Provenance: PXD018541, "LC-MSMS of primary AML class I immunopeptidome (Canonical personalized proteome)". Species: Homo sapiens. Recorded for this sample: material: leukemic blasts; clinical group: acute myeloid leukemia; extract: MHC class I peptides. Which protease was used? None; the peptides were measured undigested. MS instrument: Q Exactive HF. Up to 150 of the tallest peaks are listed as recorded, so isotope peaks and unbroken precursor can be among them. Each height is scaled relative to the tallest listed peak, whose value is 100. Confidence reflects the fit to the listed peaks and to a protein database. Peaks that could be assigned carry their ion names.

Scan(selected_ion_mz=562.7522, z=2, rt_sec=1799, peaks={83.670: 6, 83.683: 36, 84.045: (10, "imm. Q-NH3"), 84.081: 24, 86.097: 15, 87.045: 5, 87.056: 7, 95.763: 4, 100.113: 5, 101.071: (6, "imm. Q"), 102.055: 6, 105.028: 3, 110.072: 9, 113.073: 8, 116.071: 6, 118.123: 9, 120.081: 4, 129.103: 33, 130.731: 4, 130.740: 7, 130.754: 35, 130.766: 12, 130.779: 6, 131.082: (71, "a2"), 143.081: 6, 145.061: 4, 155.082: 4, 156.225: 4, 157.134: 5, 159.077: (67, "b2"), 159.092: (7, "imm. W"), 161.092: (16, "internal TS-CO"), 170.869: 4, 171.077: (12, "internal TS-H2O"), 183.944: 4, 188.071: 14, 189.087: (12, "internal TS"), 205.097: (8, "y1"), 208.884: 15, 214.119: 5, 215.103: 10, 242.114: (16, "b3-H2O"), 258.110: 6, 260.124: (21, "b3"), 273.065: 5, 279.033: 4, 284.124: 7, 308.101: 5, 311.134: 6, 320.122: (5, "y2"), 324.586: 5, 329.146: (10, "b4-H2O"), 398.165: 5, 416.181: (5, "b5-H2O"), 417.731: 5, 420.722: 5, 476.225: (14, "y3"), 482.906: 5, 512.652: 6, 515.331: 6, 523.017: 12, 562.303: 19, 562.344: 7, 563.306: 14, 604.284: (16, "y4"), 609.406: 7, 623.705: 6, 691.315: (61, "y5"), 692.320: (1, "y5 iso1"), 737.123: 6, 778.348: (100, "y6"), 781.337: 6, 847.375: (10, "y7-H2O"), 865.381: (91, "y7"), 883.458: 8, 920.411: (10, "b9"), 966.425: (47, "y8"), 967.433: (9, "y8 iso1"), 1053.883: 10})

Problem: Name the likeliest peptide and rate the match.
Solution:
#1 SATSSSQRDW | 0.99

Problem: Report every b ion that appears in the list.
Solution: b2, b3 and b9.

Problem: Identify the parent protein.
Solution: E3 ubiquitin-protein ligase UHRF1 (UHRF1, Q96T88), residues 388 to 397.

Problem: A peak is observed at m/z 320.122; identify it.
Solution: That's y2 at m/z 320.122, in other words the last 2 residues (DW), charge 1+.